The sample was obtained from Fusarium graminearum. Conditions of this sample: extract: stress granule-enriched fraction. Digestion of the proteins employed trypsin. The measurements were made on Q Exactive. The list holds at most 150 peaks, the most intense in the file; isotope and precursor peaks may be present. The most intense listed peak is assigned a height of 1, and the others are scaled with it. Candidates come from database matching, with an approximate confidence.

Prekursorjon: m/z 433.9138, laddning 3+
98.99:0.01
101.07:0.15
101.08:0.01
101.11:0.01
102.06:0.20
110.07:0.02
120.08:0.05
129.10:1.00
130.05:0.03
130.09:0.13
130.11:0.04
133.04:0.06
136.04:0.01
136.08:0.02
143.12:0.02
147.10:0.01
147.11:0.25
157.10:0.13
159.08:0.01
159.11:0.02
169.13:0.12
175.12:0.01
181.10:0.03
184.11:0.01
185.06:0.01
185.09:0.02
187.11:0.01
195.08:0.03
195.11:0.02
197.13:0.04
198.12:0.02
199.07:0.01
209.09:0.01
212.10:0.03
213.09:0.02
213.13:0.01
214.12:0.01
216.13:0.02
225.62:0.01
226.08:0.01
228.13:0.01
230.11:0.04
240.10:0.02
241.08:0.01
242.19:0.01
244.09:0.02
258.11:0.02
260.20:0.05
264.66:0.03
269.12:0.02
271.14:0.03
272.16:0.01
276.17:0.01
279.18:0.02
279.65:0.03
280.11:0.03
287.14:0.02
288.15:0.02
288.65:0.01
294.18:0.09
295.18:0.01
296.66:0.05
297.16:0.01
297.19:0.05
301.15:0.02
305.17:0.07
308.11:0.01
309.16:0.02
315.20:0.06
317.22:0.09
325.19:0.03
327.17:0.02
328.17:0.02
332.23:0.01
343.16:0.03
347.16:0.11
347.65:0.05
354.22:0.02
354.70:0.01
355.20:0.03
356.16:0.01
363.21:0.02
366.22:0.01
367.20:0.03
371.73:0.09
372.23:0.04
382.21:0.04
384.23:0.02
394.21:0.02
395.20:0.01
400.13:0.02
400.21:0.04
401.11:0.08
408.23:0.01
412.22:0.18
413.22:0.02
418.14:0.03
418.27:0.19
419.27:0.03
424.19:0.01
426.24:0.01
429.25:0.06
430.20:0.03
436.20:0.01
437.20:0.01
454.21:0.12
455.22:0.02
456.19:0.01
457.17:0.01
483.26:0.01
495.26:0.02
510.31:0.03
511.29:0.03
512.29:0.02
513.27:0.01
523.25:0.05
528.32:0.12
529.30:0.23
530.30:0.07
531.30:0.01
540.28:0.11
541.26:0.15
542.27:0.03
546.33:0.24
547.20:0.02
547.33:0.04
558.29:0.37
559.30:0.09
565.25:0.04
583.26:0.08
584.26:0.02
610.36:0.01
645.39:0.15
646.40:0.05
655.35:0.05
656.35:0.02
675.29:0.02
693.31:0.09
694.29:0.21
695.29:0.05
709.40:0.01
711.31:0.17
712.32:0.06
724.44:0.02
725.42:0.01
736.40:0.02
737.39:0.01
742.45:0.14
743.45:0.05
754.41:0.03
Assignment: KSVNEPVQTGLK (99%)
Modified residues: none; Chemical formula: C56H98N16O19; Calculated mass: 1298.7194 Da; Error: +0.1 ppm; Share of listed intensity explained: 66%; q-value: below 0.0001; Order not shown by the fragments: K1-S2
Matched peaks:
  101.07 imm(Q)
  101.11 a1+
  102.06 imm(E)
  129.10 y1-H2O+
  130.09 y1-NH3+
  130.11 y1-H2O+ 13C
  147.11 y1+
  159.08 internal TG
  159.11 y3++
  169.13 internal PV-CO
  187.11 internal SV
  197.13 internal PV
  198.12 b2-H2O+
  212.10 internal QT-H2O
  214.12 internal VN
  216.13 b2+
  226.08 internal NE-H2O
  228.13 internal VQ
  230.11 internal QT
  242.19 y2-H2O+
  244.09 internal NE
  260.20 y2+
  264.66 y5-H2O++
  269.12 internal QTG-H2O
  271.14 b5-NH3++
  272.16 internal TGL
  279.65 b5++
  287.14 internal QTG
  297.19 b3-H2O+
  301.15 internal SVN
  315.20 b3+
  317.22 y3+
  325.19 internal PVQ
  343.16 internal VNE
  363.21 y7-NH3++
  371.73 y7++
  372.23 y7++ 13C
  412.22 b4-NH3+
  413.22 b4-NH3+ 13C
  418.27 y4+
  419.27 y4+ 13C
  426.24 internal PVQT
  429.25 b4+
  430.20 internal SVNE
  483.26 b9-H2O++
  528.32 y5-H2O+
  529.30 y5-NH3+
  530.30 y5-NH3+ 13C
  531.30 y5-NH3+ 13C2
  540.28 b5-H2O+
  541.26 b5-NH3+
  542.27 b5-NH3+ 13C
  546.33 y5+
  547.33 y5+ 13C
  558.29 b5+
  559.30 b5+ 13C
  645.39 y6+
  646.40 y6+ 13C
  655.35 b6+
  656.35 b6+ 13C
  724.44 y7-H2O+
  725.42 y7-NH3+
  736.40 b7-H2O+
  742.45 y7+
  743.45 y7+ 13C
  754.41 b7+